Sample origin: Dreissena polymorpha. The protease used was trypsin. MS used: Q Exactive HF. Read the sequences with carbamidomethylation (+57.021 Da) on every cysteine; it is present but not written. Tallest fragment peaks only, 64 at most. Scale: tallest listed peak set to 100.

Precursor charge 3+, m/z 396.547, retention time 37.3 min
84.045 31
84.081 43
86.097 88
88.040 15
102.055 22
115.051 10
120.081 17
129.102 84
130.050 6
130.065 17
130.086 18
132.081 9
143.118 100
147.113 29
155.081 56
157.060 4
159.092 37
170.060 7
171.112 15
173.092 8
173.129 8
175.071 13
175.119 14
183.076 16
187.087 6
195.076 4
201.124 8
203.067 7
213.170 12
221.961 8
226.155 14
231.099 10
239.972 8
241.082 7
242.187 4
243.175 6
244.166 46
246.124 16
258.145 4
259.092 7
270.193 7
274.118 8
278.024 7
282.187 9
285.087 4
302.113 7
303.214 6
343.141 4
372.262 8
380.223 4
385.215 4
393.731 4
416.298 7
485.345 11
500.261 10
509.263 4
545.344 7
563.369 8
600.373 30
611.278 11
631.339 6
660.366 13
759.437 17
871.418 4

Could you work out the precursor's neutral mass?
Mass (neutral) 1186.619 Da, computed as (m/z − 1.00728) × 3.

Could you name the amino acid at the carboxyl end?
K, that is, lysine.

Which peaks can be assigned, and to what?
{"imm(E-18)": 84.045, "imm(K-17)": 84.081, "imm(L/I)": 86.097, "imm(D)": 88.040, "imm(E)": 102.055, "y1-18": 129.102, "y1-17": 130.086, "a2": 143.118, "y1": 147.113, "b2": 171.112, "y2-18": 258.145, "y6^2": 380.223, "y8-18^2": 500.261, "y8^2": 509.263, "y4": 545.344, "y5": 660.366, "y6": 759.437}

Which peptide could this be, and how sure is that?
GLEEVDRIEK
Conf.: 99%